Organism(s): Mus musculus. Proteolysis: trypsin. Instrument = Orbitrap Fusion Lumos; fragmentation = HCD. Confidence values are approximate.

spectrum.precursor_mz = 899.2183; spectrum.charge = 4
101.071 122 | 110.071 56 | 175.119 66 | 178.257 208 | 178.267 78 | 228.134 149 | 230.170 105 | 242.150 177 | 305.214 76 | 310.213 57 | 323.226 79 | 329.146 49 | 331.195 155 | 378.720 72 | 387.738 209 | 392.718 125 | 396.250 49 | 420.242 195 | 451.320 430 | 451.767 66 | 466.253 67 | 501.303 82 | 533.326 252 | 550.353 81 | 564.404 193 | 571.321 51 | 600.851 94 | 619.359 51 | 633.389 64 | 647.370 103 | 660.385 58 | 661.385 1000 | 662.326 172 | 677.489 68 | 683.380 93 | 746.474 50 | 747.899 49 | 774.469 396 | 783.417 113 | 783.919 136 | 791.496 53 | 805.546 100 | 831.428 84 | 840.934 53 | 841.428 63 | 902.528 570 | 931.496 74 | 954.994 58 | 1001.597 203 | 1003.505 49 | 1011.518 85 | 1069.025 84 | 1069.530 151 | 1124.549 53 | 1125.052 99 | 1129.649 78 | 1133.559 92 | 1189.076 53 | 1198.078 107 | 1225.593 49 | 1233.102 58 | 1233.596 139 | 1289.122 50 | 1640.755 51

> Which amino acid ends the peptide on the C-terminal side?
Lysine, i.e. K.

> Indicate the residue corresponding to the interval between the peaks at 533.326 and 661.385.
With a residue mass of 128.059, glutamine (Q) matches the gap of 128.059.

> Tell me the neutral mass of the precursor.
Mass (neutral) 3592.844 Da, computed as (m/z − 1.00728) × 4.

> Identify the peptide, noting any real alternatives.
* (tmtpro)-DLQLQVQAEQDNLNDAEERC(cam)DQLIK(tmtpro): secure, 99%

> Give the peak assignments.
101.071 → Imm-Q
228.134 → QV internal
242.150 → LQ internal
305.214 → whole tag
329.146 → QAE internal
420.242 → b1
451.320 → y1
533.326 → b2
564.404 → y2
633.389 → a3
661.385 → b3
677.489 → y3
683.380 → y8^2
746.474 → a4
747.899 → y9^2
774.469 → b4
783.417 → y10^2
783.919 → y10^2 isotope
805.546 → y4
840.934 → y11^2
841.428 → y11^2 isotope
902.528 → b5
1001.597 → b6
1011.518 → y14^2
1069.025 → y15^2
1069.530 → y15^2 isotope
1124.549 → y16-NH3^2
1125.052 → y16-NH3^2 isotope
1129.649 → b7
1189.076 → y17-NH3^2
1233.102 → y18^2
1233.596 → y18^2 isotope

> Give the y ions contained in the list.
y1, y2, y3, y4, y8, y9, y10, y11, y14, y15 and y18.

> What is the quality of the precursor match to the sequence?
Taking 899.2145 as the calculated m/z, the error equals +4.2 ppm.